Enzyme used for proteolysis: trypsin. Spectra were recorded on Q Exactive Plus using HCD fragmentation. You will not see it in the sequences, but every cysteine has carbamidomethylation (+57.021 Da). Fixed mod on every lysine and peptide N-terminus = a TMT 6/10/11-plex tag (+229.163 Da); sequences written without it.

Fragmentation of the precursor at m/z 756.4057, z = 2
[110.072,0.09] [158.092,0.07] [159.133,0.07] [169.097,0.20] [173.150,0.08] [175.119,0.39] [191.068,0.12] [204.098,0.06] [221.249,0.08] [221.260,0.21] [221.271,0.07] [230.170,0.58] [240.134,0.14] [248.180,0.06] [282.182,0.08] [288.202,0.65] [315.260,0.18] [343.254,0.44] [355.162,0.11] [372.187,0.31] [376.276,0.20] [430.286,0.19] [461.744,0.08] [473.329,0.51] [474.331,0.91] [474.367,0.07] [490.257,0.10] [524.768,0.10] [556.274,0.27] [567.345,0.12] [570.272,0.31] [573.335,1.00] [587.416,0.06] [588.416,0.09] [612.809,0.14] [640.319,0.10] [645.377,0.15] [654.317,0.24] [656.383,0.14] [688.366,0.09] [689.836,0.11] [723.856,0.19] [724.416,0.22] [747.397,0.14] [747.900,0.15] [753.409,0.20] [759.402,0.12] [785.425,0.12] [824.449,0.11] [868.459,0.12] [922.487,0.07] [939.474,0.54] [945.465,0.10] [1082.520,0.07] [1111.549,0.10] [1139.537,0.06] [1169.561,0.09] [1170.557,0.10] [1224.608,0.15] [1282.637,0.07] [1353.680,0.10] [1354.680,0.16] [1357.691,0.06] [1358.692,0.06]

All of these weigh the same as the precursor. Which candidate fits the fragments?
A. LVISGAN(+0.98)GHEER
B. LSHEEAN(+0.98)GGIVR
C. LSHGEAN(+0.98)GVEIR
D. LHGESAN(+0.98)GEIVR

C: LSHGEAN(+0.98)GVEIR. Matching the b and y ions to the spectrum gives 4 for A, 7 for B, 16 for C and 9 for D.

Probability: 99%
Explained peaks: 110.072: Imm-H, 158.092: y1-NH3, 175.119: y1, 230.170: intact tag, 288.202: y2, 315.260: a1, 343.254: b1, 430.286: b2, 567.345: b3, 573.335: y5, 612.809: b10++, 688.366: y6, 747.397: parent-H2O++, 747.900: parent-H2O++ isotope, 753.409: b5, 759.402: y7, 824.449: b6, 939.474: b7, 945.465: y9, 1082.520: y10, 1169.561: y11, 1170.557: y11 isotope, 1224.608: b10